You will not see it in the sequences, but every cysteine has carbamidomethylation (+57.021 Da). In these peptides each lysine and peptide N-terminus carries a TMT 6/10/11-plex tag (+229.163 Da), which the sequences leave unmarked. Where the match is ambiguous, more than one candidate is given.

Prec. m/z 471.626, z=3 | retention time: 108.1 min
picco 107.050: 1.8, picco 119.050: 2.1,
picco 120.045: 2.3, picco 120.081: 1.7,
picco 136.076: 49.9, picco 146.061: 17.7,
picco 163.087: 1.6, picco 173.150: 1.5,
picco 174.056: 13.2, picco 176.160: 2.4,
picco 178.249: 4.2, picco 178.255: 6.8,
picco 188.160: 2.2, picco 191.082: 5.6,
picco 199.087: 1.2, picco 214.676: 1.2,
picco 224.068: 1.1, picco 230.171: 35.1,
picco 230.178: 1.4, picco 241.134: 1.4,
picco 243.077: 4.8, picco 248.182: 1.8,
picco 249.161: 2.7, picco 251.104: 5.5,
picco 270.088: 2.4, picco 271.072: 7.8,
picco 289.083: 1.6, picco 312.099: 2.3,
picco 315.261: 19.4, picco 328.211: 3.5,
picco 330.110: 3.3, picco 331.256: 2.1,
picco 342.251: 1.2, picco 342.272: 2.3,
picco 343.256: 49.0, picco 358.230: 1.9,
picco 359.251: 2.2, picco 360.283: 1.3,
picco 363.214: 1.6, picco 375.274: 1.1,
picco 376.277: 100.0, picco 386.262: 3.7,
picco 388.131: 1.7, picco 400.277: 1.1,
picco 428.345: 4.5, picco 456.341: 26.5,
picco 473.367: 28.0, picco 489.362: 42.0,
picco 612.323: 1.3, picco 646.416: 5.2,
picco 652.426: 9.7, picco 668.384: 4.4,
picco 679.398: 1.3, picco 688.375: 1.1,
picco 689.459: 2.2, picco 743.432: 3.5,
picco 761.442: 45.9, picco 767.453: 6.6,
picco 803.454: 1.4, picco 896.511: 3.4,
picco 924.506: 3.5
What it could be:
  IIW(kyn)DYIK (fairly confident)
Monoisotopic mass: 1411.8481 Da | Cleavages seen: 6 of 6 | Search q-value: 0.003 | Protein: Isocitrate dehydrogenase [NADP] (Dhaf_1523, B8FP50) | Location: 21-27 | Observed mass: 1411.856 Da
Matched peaks:
136.076 → Imm-Y
230.171 → intact tag
315.261 → a1
343.256 → b1
359.251 → y1-17
376.277 → y1
428.345 → a2
456.341 → b2
489.362 → y2
646.416 → b3
652.426 → y3
743.432 → b4-18
761.442 → b4
767.453 → y4
896.511 → a5
924.506 → b5

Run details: The material is from Desulfitobacterium hafniense DCB-2. Sample conditions: strain: DCB-2; material: cells; extract: OFF-Gel peptide fraction; fraction: 05. Proteolysis: trypsin. The instrument in this experiment was Orbitrap Fusion Lumos; ions were fragmented by HCD.